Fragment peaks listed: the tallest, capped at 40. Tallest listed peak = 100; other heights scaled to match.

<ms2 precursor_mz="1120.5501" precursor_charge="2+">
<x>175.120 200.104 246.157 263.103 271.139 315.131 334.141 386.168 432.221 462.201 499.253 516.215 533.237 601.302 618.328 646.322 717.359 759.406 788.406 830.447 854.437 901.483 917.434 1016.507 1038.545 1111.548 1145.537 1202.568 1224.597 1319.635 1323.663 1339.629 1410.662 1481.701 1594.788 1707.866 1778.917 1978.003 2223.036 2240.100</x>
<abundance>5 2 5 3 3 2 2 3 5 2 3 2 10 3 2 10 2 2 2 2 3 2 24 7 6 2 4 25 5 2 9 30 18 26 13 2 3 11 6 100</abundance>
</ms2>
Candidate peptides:
* FDAQALIAAHGEVPTSAEGEAR	almost certain, 99%
Chemical formula: C96H150N28O34; Theoretical neutral mass: 2239.0869 Da; Explained intensity: 95%; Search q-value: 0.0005; Measured neutral mass: 2239.086 Da
Assignments: [(175.120, "y1"), (200.104, "int(AQ)"), (246.157, "y2"), (263.103, "b2"), (271.139, "int(AQA)"), (315.131, "int(DAQ)"), (334.141, "b3"), (386.168, "int(DAQA)"), (432.221, "y4"), (462.201, "b4"), (516.215, "b5-NH3"), (533.237, "b5"), (618.328, "a6"), (646.322, "b6"), (759.406, "b7"), (830.447, "b8"), (854.437, "y17++"), (901.483, "b9"), (917.434, "y9"), (1016.507, "y10"), (1038.545, "b10"), (1111.548, "precursor-H2O++"), (1145.537, "y11"), (1202.568, "y12"), (1224.597, "b12"), (1323.663, "b13"), (1339.629, "y13"), (1410.662, "y14"), (1481.701, "y15"), (1594.788, "y16"), (1707.866, "y17"), (1778.917, "y18"), (1978.003, "y20"), (2240.100, "precursor")]

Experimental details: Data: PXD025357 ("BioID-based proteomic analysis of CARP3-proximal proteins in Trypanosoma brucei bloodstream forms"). Sample from Trypanosoma brucei. The sample: material: cells; time: bloodstream form. The protease used was trypsin. Instrument for these spectra: Q Exactive. Multiply charged fragments may be listed at their singly charged m/z, since the data were charge-deconvoluted.